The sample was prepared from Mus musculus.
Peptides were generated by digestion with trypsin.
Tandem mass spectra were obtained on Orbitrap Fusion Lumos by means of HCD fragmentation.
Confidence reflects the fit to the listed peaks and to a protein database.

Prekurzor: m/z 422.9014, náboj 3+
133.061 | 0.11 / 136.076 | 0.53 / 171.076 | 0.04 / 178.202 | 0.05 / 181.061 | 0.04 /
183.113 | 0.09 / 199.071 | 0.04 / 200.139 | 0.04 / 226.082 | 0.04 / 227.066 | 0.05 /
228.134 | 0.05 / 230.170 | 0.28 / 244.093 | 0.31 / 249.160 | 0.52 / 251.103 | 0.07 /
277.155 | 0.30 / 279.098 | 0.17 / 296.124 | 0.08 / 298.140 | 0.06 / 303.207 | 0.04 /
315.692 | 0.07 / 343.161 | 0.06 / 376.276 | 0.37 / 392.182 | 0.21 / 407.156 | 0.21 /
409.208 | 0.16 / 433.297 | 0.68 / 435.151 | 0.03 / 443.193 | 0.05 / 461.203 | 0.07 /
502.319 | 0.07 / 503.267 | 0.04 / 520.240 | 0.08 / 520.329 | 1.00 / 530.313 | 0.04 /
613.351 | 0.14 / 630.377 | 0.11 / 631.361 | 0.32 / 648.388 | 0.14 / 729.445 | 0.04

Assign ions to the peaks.
376.28 [y1+]; 433.30 [y2+]; 520.33 [y3+]; 648.39 [y4+]; 277.16 [b2+]; 392.18 [b3+]; 520.24 [b4+]; 502.32 [y3-H2O+]; 630.38 [y4-H2O+]; 631.36 [y4-NH3+]; 315.69 [y4-H2O++]; 729.45 [y5-H2O+]; 249.16 [a2+]; 200.14 [internal QV-CO]; 228.13 [internal QV]; 244.09 [internal DQ]; 251.10 [internal YD-CO]; 279.10 [internal YD]; 343.16 [internal DQV]; 407.16 [internal YDQ]; 136.08 [imm Y]; 230.17 [cleaved tag]

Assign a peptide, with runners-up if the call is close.
IYDQVQSGK(+229.16)
Confidence: confident, 99%

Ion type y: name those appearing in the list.
y1, y2, y3 and y4.

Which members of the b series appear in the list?
b2, b3 and b4.

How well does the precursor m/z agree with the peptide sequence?
The deviation from the calculated m/z of 422.9012 is +0.4 ppm.

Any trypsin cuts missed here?
There are none.